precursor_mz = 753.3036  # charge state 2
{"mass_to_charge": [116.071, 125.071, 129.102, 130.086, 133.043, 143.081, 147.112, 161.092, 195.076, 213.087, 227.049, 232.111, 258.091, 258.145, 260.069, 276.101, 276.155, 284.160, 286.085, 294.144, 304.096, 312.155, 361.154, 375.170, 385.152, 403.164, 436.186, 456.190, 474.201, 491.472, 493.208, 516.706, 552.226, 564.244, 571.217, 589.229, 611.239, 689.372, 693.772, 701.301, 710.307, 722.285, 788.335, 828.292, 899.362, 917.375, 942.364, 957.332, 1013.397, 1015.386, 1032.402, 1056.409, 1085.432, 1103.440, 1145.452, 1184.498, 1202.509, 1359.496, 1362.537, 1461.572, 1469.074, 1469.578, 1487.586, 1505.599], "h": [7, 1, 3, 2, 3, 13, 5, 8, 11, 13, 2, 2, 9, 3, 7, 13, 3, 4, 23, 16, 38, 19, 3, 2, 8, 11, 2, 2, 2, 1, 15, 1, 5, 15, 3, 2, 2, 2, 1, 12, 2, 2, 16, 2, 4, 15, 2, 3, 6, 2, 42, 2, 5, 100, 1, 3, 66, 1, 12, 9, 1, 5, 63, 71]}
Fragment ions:
y1 +K	147.112
y2 +E	276.155
y4 +C[Carbamidomethyl]G	493.208
b8	1013.397
b11 +C[Carbamidomethyl]GE	1359.496
y1-H2O	129.102
y1-NH3	130.086
y2-H2O	258.145
p	1505.599
immonium C(cam)	133.043
Top hit: SSETEC[Carbamidomethyl]YRC[Carbamidomethyl]GEK
Probability: 0.90
Modifications: carbamidomethylation on C6 and carbamidomethylation on C9 | Molecular formula: C58H92N18O25S2 | Monoisotopic mass: 1504.5922 Da | Matched intensity: 16% | Bond coverage: 3 of 11 | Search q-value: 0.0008 | Precursor neutral mass: 1504.593 Da | Order not fixed by the main ion series: S1-R8, C9-G10

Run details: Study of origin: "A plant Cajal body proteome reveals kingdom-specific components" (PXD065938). Sample organism: Nicotiana benthamiana. Experimental condition: material: leaf nuclear fractions and isolated Cajal bodies; extract: fluorescence-activated sorted nuclei and particles, crosslink reversed; method: label-free, Orbitrap Exploris 480, top20 HCD; pooled peak list. Enzyme used for proteolysis: trypsin. Charge deconvolution was applied to those fragments whose charge was readable.